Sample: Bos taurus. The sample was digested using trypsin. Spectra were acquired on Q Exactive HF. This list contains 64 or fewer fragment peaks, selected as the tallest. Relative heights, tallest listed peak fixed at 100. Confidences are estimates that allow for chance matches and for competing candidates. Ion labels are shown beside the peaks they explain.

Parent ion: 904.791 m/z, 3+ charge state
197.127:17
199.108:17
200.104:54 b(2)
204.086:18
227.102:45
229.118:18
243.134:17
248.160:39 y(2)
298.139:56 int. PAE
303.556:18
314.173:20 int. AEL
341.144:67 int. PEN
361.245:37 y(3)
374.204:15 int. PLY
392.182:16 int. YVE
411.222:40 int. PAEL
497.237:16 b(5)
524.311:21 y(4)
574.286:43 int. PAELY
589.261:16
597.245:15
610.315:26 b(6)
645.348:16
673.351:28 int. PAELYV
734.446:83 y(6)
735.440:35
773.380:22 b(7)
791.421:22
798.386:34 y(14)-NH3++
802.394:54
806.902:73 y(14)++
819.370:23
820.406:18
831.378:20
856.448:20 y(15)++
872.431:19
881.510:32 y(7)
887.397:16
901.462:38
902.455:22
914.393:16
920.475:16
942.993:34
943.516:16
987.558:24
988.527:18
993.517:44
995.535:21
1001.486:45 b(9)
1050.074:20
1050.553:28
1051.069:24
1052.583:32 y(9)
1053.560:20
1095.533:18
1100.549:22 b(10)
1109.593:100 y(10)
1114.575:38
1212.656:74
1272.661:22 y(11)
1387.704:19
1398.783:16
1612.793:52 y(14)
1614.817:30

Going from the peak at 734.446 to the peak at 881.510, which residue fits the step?
The spacing of 147.064 matches phenylalanine (F), whose residue mass is 147.068.

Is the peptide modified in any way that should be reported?
No.

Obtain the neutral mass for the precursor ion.
In daltons, 2711.351, from (m/z − 1.00728) × 3.

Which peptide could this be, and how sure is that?
AQPAELYVEVPENYGGNFPLYLTK, probability 99%

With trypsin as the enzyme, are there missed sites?
No, none.

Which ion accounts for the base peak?
Peak m/z 1109.593 -> y(10): the last 10 residues (GGNFPLYLTK), charge 1+.

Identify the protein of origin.
Cadherin-16 (CDH16, Q5E9G7), residues 20 to 43.